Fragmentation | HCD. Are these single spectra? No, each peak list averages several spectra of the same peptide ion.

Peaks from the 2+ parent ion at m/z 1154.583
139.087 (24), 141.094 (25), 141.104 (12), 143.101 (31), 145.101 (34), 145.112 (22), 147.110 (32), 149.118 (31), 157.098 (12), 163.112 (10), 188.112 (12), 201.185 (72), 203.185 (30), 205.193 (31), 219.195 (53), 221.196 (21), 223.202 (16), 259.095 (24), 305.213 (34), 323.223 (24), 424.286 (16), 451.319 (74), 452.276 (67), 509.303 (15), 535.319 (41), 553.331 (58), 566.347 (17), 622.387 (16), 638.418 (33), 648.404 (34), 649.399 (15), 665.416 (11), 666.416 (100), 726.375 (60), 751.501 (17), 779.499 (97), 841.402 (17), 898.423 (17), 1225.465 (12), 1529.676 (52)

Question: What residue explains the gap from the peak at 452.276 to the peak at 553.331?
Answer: Measured gap 101.055 versus residue mass 101.048: a match to threonine (T).

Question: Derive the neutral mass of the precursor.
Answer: Using (m/z − 1.00728) × 2, the mass is 2307.151 Da.

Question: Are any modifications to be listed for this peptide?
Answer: Yes. To be listed: an iTRAQ 8-plex tag on the N-terminus, carbamidomethylation on C7, carbamidomethylation on C8, deamidation on N11, carbamidomethylation on C12 and an iTRAQ 8-plex tag on K14.

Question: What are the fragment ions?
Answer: 451.32 -> y1 +K[+304.2054], 566.35 -> y2 +D, 726.38 -> y3 +C[+57.0215], 841.40 -> y4 +N[+0.9840], 898.42 -> y5 +G, 1529.68 -> y10, 452.28 -> b1 +[+304.2054]-F, 553.33 -> b2 +T, 666.42 -> b3 +L, 779.50 -> b4 +L, 535.32 -> b2-H2O, 648.40 -> b3-H2O, 424.29 -> a1, 638.42 -> a3, 751.50 -> a4, 305.21 -> intact tag, 649.40 -> b3-H2O 13C

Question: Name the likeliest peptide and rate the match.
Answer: [+304.2054]-FTLLPTC[+57.0215]C[+57.0215]LGN[+0.9840]C[+57.0215]DK[+304.2054], confident